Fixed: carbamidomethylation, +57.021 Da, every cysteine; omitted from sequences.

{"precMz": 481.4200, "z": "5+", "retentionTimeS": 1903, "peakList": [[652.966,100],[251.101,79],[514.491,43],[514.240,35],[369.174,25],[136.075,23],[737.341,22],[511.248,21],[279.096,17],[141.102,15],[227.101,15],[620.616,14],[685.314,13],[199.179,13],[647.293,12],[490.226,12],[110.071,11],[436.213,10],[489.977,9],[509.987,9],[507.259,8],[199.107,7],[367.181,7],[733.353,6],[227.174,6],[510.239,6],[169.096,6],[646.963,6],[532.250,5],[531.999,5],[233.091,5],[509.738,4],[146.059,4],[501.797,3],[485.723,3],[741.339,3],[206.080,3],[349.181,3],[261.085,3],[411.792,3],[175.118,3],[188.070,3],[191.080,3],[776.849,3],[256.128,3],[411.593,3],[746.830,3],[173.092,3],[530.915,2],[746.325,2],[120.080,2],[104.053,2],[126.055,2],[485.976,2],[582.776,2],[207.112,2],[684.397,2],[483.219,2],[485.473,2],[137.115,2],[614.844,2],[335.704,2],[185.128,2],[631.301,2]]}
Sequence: DYAPPPRDYTYRDYGHSSSR
Conf.: high
Other candidates: none found
PTMs: none
Elemental formula: C105H147N31O35
Calculated mass: 2402.0676 Da
Precursor mass error: -1.6 ppm
Share of listed intensity explained: 48%
Backbone bonds with an ion: 8 of 19
Residues whose order the peaks leave open: D1-Y2, P6-D8, Y9-H16
Matched peaks: y1 = 175.12 | y3 = 349.18 | y4 = 436.21 | y12++ = 746.33 | y15+++ = 620.62 | y16+++ = 652.97 | y17+++ = 685.31 | y17^5 = 411.59 | b2 = 279.10 | b2-H2O = 261.09 | a2 = 251.10 | internal AP-CO = 141.10 | internal AP = 169.10 | internal PRDY = 532.25 | imm. H = 110.07 | imm. Y = 136.08 | y17^5 13C = 411.79 | y12++ 13C = 746.83

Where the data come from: The sample comes from Homo sapiens. Sample details: extract: whole proteome; method: triplex SILAC (light/medium/heavy), basic reversed-phase fractionation, Q Exactive; silac mix: light lenalidomide 1 uM, medium lenalidomide 10 uM, heavy DMSO; fraction: 18. Enzyme used for proteolysis: trypsin. Fragmentation method: HCD.